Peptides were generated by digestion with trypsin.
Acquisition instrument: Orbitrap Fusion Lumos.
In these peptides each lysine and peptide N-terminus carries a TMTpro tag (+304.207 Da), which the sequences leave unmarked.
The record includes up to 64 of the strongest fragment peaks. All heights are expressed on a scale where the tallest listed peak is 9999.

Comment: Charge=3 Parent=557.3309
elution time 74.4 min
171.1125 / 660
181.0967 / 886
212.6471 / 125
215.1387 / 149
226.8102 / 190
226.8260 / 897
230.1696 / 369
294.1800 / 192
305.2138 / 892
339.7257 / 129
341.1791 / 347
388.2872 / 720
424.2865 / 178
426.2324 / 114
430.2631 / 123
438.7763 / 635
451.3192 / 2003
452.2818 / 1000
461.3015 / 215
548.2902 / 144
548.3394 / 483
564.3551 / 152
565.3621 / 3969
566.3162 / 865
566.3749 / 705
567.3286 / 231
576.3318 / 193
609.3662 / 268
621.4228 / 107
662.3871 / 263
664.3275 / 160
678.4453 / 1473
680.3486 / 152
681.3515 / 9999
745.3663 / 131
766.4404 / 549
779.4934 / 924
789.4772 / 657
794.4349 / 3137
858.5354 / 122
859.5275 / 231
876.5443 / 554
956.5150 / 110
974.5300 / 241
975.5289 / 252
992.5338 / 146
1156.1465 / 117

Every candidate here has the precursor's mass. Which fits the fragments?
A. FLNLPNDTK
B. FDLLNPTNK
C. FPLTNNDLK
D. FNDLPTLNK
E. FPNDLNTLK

D, i.e. FNDLPTLNK.

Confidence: high
Interpreted peaks:
y1: 451.3192
y2: 565.3621
y3: 678.4453
y3^2: 339.7257
y4: 779.4934
y5: 876.5443
y5^2: 438.7763
b1: 452.2818
b3: 681.3515
b4: 794.4349
b6: 992.5338
y2-17: 548.3394
y5-18: 858.5354
y5-17^2: 430.2631
b3-17: 664.3275
b6-18: 974.5300
a1: 424.2865
a4: 766.4404
internal TL: 215.1387
internal PTLN: 426.2324
intact tag: 305.2138
b6-18+i: 975.5289